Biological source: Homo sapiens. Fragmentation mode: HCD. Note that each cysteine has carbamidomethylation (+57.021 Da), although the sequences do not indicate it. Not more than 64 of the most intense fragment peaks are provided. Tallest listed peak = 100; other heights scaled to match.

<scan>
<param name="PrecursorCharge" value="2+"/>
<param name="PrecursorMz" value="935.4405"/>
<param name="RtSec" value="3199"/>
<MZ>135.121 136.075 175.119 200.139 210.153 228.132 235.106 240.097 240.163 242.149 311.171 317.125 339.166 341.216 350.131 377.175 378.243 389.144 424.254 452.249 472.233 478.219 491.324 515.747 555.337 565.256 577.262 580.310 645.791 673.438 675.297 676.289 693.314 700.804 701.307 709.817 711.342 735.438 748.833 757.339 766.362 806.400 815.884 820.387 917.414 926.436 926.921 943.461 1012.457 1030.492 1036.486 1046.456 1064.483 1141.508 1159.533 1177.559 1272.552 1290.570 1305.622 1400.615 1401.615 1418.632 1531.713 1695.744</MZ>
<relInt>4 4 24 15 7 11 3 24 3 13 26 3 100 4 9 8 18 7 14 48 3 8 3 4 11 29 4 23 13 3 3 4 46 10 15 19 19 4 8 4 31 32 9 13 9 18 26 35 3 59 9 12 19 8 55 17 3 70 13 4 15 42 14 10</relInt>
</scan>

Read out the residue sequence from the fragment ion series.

In neutral form, the 2+ precursor at m/z 935.4405 has a mass of 1868.866 Da.

y series, read from the C-terminus, starting from water plus a proton (19.018):
y1 175.119: +156.101 = R
y3 377.175: +202.056 = a gap consistent with D + S
y4 478.219: +101.044 = T
y5 565.256: +87.037 = S
y6 693.314: +128.058 = Q
y7 806.400: +113.086 = L/I
y8 943.461: +137.061 = H
y9 1030.492: +87.031 = S
y10 1159.533: +129.041 = E
y11 1290.570: +131.037 = M
y12 1418.632: +128.062 = Q
y13 1531.713: +113.081 = L/I
Taking the last y ion from MH+ leaves 338.16 = a gap that this step does not resolve

b ions, from the N-terminus, starting at a proton (1.007):
b(n) 240.097: +239.090 = a gap that this step does not resolve
b(n) 339.166: +99.069 = V
b(n) 452.249: +113.083 = L/I
b(n) 580.310: +128.061 = Q
b(n) 711.342: +131.032 = M
b(n) 1064.483: +353.141 = a gap that this step does not resolve
b(n) 1177.559: +113.076 = L/I
b(n) 1305.622: +128.063 = Q
b(n) 1695.744: +390.122 = a gap that this step does not resolve
The gap from the last b ion to the whole peptide (MH+, less water) is 156.12, which corresponds to R

From these steps alone: [239.090]VLQMESHLQST[202.056]R. Any L could be I.

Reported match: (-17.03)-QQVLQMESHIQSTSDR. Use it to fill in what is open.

(-17.03)-QQ accounts for the 239.090 gap (calc. 239.091).
SD accounts for the 202.056 gap (calc. 202.059).
The whole peptide comes to 1868.869 Da, against 1868.866 measured.

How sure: 0.99
Fragment annotation: y1+ 175.119, int. QV-CO 200.139, int. QV 228.132, b2+ 240.097, int. LQ 242.149, a3+ 311.171, b3+ 339.166, int. QVL 341.216, y3+ 377.175, a4+ 424.254, b4+ 452.249, y8++ 472.233, y4+ 478.219, y9++ 515.747, y5+ 565.256, b5+ 580.310, y11++ 645.791, y6-H2O+ 675.297, y6-NH3+ 676.289, y6+ 693.314, y12-H2O++ 700.804, y12-NH3++ 701.307, y12++ 709.817, b6+ 711.342, y13++ 766.362, y7+ 806.400, y14++ 815.884, p-H2O++ 926.436, p-NH3++ 926.921, y8+ 943.461, y9+ 1030.492, a9+ 1036.486, b9-H2O+ 1046.456, b9+ 1064.483, y10-H2O+ 1141.508, y10+ 1159.533, b10+ 1177.559, y11-H2O+ 1272.552, y11+ 1290.570, b11+ 1305.622, y12-H2O+ 1400.615, y12-NH3+ 1401.615, y12+ 1418.632, y13+ 1531.713, b15+ 1695.744